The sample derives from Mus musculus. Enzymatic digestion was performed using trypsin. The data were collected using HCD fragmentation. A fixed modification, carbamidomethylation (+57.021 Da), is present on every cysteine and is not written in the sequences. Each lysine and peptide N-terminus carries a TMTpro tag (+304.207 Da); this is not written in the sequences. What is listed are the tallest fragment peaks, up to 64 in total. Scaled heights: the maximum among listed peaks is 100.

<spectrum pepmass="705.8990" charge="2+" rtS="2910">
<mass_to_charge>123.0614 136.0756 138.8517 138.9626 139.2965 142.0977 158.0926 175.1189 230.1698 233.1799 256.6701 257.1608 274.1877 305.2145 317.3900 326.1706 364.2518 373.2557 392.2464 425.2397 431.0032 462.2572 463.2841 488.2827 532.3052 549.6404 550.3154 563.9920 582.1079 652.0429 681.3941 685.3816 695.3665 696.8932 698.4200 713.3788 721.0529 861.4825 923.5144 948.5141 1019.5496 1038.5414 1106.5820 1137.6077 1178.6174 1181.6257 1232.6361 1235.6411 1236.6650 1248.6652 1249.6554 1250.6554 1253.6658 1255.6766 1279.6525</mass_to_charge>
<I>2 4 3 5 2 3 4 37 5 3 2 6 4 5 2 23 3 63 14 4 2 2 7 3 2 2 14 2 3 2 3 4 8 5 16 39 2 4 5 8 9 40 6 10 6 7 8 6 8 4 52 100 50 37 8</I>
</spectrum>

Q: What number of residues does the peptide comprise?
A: 10 amino acid residues.

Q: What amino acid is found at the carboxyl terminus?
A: It is arginine (R).

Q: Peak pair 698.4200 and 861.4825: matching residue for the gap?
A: Difference 163.0625, in line with tyrosine (Y) (residue mass 163.0633).

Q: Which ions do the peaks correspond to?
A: y1 (175.12); y2 (274.19); y3 (373.26); y4 (488.28); y6 (698.42); y7 (861.48); y8 (948.51); y9 (1019.55); b1 (392.25); b2 (463.28); b3 (550.32); b4 (713.38); b6 (923.51); b7 (1038.54); b8 (1137.61); y1-NH3 (158.09); y2-NH3 (257.16); y6-NH3 (681.39); b3-H2O (532.31); b4-H2O (695.37); a1 (364.25); a4 (685.38); p-H2O++ (696.89); internal PLD (326.17); internal PLDV (425.24); imm Y (136.08); cleaved tag (305.21)

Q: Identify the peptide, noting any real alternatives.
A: SASYPLDVVR
Match confidence: secure

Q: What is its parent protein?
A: Mitochondrial coenzyme A transporter SLC25A42 (Slc25a42, Q8R0Y8), residues 242 to 251.

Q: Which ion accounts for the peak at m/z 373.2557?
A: The ion at m/z 373.2557 is y3, corresponding to the last 3 residues (VVR), charge 1+.

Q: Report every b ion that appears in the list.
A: b1, b2, b3, b4, b6, b7 and b8.

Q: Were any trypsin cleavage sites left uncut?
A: None.